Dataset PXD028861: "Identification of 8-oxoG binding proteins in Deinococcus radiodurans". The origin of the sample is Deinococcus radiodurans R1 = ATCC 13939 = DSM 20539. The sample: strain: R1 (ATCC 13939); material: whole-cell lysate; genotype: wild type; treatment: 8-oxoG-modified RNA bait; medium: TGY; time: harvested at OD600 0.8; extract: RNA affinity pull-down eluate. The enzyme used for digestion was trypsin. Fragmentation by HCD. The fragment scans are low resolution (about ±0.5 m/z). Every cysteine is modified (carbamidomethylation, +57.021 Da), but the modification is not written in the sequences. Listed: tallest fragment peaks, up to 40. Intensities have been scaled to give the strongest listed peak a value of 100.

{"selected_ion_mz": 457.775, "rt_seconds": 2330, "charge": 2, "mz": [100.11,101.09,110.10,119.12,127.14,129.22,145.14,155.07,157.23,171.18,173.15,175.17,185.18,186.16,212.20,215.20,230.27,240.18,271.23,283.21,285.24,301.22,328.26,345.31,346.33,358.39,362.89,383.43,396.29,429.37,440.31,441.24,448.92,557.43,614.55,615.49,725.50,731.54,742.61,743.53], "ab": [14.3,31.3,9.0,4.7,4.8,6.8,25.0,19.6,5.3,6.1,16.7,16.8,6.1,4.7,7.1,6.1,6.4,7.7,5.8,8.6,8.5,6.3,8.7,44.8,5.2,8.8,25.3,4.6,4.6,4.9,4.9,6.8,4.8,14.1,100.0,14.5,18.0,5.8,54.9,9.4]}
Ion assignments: a2 at 145.14 | b2-H2O at 155.07 | y1-H2O at 157.23 | b2 at 173.15 | y1 at 175.17 | y2-NH3 at 271.23 | b3-H2O at 283.21 | b3 at 301.22 | y3-NH3 at 328.26 | y3 at 345.31 | b4 at 358.39 | a5 at 429.37 | b5-NH3 at 440.31 | parent-H2O 2+ at 448.92 | y5 at 557.43 | y6 at 614.55 | y6 iso1 at 615.49 | y7-NH3 at 725.50 | y7 at 742.61 | y7 iso1 at 743.53
Likeliest peptide: ATQGVIGIR, confident, 99%
Calculated mass: 913.5345 Da
Bonds covered: 5 of 8
Protein's organism: Deinococcus radiodurans
Neutral mass: 913.535 Da